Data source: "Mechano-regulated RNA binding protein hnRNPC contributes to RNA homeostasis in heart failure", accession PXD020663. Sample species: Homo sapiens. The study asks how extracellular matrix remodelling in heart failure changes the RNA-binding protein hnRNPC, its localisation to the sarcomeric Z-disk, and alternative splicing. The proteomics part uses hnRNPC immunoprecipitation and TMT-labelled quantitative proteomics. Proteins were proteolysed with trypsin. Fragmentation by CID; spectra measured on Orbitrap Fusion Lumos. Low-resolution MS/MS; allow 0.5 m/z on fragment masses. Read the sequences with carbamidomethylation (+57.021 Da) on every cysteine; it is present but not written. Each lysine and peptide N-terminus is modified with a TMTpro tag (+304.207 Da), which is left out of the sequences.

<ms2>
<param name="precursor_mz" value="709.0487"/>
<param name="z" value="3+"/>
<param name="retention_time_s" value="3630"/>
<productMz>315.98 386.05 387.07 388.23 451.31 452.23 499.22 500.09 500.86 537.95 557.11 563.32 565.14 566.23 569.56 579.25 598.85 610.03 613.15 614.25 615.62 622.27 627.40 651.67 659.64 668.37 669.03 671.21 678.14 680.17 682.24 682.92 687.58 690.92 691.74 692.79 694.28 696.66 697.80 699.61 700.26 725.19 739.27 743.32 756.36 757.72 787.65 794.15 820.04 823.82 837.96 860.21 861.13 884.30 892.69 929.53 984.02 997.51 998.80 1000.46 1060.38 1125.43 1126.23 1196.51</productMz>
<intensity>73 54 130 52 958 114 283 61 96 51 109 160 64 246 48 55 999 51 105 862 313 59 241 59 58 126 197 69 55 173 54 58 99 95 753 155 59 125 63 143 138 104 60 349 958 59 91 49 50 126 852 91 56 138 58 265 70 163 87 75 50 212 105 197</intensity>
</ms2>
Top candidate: YTVTDLQAGEEYK
Confidence: 0.99
Modifications: only the fixed ones
Elemental formula: C83[13C]14H151N17[15N]4O31
Theoretical neutral mass: 2124.1236 Da
Bonds covered: 9 of 12
Protein match: Titin (TTN, Q8WZ42)
Taxon: Homo sapiens
Order not shown by the fragments: Y1-V3, T4-D5
Ion assignments:
| m/z | ion |
|---|---|
| 451.31 | y1 |
| 614.25 | y2 |
| 743.32 | y3 |
| 929.53 | y5 |
| 1000.46 | y6 |
| 500.86 | y6 2+ |
| 668.37 | b3 |
| 884.30 | b5 |
| 997.51 | b6 |
| 499.22 | b6 2+ |
| 1125.43 | b7 |
| 563.32 | b7 2+ |
| 1196.51 | b8 |
| 598.85 | b8 2+ |
| 627.40 | b9 2+ |
| 691.74 | b10 2+ |
| 756.36 | b11 2+ |
| 837.96 | b12 2+ |
| 682.92 | b10-H2O 2+ |
| 452.23 | y1 13C |
| 1126.23 | b7 13C |